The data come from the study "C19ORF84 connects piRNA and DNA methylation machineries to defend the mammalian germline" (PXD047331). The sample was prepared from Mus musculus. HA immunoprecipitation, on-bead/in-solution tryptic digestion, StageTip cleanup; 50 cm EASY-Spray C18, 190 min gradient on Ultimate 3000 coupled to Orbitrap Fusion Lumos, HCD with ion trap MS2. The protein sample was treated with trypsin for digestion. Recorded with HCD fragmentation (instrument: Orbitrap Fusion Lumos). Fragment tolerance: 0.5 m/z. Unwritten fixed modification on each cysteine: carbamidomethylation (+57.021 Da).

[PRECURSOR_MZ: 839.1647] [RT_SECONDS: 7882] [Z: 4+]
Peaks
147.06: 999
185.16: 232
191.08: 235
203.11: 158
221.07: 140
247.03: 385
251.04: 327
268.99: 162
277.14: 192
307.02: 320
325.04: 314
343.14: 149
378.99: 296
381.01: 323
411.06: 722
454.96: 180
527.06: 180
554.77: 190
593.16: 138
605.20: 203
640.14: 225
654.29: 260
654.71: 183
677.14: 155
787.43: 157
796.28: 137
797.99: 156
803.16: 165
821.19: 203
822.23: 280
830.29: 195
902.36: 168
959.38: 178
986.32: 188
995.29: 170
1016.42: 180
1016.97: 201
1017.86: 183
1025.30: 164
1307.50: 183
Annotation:
y6++	325.04
b11++	654.29
b10++	605.20
b11	1307.50
b17++	959.38
b14++	803.16
b7	787.43
First choice: HKGFAFVEYEVPEAAQLALEQM[Oxidation]NSVM[Oxidation]LGGR (prob. 60%); else other (prob. 40%)
Neutral mass: 3352.630 Da